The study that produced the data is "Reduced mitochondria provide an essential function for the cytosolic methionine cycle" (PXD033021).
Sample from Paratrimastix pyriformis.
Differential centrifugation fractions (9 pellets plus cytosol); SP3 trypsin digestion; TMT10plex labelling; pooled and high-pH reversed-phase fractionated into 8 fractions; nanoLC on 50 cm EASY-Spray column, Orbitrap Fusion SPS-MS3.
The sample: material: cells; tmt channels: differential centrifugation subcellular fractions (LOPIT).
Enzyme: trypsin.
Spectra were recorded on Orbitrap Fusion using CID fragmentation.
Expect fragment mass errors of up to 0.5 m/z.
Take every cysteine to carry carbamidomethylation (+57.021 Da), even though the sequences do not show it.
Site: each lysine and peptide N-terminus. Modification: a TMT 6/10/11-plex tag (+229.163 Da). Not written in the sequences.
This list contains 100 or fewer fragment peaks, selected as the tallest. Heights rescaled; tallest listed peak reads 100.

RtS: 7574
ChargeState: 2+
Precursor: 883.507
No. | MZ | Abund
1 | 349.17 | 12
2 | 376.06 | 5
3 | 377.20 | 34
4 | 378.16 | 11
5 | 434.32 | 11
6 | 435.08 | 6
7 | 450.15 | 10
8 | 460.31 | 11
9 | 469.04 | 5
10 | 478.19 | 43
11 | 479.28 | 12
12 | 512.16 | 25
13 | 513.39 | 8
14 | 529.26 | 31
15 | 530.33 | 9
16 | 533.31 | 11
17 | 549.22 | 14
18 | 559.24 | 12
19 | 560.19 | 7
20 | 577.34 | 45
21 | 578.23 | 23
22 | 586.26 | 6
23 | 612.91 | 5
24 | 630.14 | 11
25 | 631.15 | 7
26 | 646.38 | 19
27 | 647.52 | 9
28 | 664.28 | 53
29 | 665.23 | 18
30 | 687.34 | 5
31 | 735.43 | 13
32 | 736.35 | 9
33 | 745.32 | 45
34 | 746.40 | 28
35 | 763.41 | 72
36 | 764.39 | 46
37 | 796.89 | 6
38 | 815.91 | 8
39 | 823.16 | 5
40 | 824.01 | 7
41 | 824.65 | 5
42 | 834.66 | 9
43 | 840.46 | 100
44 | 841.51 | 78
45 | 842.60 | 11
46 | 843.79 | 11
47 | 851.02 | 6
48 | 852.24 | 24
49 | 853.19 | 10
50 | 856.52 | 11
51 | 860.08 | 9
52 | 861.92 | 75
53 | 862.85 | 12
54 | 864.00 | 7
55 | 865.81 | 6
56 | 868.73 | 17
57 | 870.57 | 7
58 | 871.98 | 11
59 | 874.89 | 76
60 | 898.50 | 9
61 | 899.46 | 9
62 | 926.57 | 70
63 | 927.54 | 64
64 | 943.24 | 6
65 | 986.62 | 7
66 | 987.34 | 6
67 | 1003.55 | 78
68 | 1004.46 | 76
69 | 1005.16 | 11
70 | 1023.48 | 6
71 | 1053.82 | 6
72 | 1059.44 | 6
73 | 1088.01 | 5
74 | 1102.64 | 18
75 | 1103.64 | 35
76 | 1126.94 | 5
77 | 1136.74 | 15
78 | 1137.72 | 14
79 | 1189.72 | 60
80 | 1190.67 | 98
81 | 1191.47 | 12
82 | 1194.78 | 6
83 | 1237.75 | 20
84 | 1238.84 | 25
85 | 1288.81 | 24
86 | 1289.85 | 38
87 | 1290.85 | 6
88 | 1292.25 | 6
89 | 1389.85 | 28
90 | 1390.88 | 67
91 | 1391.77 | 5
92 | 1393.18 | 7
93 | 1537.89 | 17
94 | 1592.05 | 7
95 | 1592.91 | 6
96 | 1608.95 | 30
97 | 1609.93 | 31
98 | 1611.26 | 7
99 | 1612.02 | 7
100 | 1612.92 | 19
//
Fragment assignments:
529.26,y5
840.46,y8
1003.55,y9
1102.64,y10
1189.72,y11
1288.81,y12
1389.85,y13
377.20,b1
478.19,b2
577.34,b3
664.28,b4
763.41,b5
926.57,b6
1023.48,b7
1136.74,b8
1237.75,b9
1391.77,b11
1592.05,b13
512.16,y5-NH3
986.62,y9-NH3
586.26,y11-H2O(2+)
460.31,b2-H2O
559.24,b3-H2O
646.38,b4-H2O
745.32,b5-H2O
349.17,a1
450.15,a2
549.22,a3
735.43,a5
898.50,a6
874.89,prec-H2O(2+)
378.16,b1 iso1
479.28,b2 iso1
530.33,y5 iso1
578.23,b3 iso1
647.52,b4-H2O iso1
665.23,b4 iso1
746.40,b5-H2O iso1
764.39,b5 iso1
1592.91,b13 iso1
Peptide matches:
1. FTVSVYPITPGSLR (99%)
Modified residues: only the fixed ones
Calculated monoisotopic mass: 1764.9977 Da
Backbone bonds with an ion: 11 of 13
Organism: Paratrimastix pyriformis
Precursor neutral mass: 1764.999 Da